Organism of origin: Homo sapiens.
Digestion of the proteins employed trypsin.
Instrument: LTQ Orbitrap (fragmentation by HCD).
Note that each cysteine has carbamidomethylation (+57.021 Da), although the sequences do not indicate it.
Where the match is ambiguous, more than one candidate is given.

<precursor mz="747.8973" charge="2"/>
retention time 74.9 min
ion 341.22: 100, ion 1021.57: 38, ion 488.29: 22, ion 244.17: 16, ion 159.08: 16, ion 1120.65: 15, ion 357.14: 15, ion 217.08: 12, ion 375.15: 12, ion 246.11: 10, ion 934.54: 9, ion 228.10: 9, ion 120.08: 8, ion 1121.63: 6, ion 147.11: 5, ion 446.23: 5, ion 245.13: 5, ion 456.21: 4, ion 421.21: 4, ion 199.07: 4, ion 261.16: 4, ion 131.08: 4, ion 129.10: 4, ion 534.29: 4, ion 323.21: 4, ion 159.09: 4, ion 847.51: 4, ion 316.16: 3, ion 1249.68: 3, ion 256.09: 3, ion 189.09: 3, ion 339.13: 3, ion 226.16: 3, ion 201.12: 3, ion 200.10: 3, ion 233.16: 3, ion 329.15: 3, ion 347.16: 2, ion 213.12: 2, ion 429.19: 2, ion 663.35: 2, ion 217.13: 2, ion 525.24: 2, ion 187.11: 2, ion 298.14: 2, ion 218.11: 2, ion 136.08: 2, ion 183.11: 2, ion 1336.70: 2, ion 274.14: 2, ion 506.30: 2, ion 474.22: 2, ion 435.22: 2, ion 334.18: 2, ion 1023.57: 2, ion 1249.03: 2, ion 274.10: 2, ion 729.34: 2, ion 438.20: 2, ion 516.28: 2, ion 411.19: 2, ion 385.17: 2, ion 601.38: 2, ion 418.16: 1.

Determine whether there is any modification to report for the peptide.
Modifications to report: none.

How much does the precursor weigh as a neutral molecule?
1493.780 Da, from (m/z − 1.00728) × 2.

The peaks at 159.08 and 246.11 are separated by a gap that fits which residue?
Spacing 87.03 -> serine (S), residue mass 87.03.

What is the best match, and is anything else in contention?
1) TGSEVSSVFIFPPK (0.99)

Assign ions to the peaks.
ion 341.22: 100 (y3), ion 1021.57: 38 (y9), ion 488.29: 22 (y4), ion 244.17: 16 (y2), ion 159.08: 16 (b2), ion 1120.65: 15 (y10), ion 357.14: 15 (b4-H2O), ion 217.08: 12 (int. SE), ion 375.15: 12 (b4), ion 246.11: 10 (b3), ion 934.54: 9 (y8), ion 228.10: 9 (b3-H2O), ion 120.08: 8 (imm. F), ion 1121.63: 6 (unknown), ion 147.11: 5 (y1), ion 446.23: 5 (a5), ion 245.13: 5 (int. FP), ion 456.21: 4 (b5-H2O), ion 421.21: 4 (int. SSVF), ion 199.07: 4 (int. SE-H2O), ion 261.16: 4 (int. FI), ion 131.08: 4 (a2), ion 129.10: 4 (y1-H2O), ion 534.29: 4 (unknown), ion 323.21: 4 (y3-H2O), ion 159.09: 4 (unknown), ion 847.51: 4 (y7), ion 316.16: 3 (unknown), ion 1249.68: 3 (y11), ion 256.09: 3 (int. GSE-H2O), ion 189.09: 3 (int. SE-CO), ion 339.13: 3 (unknown), ion 226.16: 3 (y2-H2O), ion 201.12: 3 (unknown), ion 200.10: 3 (unknown), ion 233.16: 3 (int. FI-CO), ion 329.15: 3 (unknown), ion 347.16: 2 (a4), ion 213.12: 2 (unknown), ion 429.19: 2 (unknown), ion 663.35: 2 (unknown), ion 217.13: 2 (int. FP-CO), ion 525.24: 2 (unknown), ion 187.11: 2 (int. VS), ion 298.14: 2 (unknown), ion 218.11: 2 (a3), ion 136.08: 2 (unknown), ion 183.11: 2 (unknown), ion 1336.70: 2 (unknown), ion 274.14: 2 (int. VSS), ion 506.30: 2 (unknown), ion 474.22: 2 (b5), ion 435.22: 2 (unknown), ion 334.18: 2 (int. SVF), ion 1023.57: 2 (unknown), ion 1249.03: 2 (unknown), ion 274.10: 2 (int. GSE), ion 729.34: 2 (b8-H2O), ion 438.20: 2 (unknown), ion 516.28: 2 (unknown), ion 411.19: 2 (unknown), ion 385.17: 2 (unknown), ion 601.38: 2 (unknown), ion 418.16: 1 (unknown).